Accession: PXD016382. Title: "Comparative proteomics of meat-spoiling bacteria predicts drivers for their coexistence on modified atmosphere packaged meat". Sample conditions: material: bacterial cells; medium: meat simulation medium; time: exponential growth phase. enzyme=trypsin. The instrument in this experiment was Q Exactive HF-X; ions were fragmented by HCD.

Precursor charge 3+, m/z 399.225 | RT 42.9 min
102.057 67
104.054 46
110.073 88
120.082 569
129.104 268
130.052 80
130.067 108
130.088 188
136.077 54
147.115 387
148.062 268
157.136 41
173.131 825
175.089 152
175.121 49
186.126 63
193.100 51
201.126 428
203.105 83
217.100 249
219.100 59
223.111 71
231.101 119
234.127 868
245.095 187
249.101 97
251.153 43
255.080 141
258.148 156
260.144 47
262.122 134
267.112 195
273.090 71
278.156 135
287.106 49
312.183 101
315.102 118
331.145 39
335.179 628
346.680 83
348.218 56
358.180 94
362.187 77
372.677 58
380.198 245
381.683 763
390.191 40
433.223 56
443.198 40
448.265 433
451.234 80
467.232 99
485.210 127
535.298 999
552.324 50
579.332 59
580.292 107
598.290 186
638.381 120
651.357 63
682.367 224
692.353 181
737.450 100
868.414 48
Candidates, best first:
- DITEVGGLVHR	low, 60%
- something else	low, 40%
Measured neutral mass: 1194.653 Da
Peaks accounted for: imm(E) 102.057, imm(H) 110.073, y1 175.121, a2 201.126, y2 312.183, y6 638.381, y7 737.450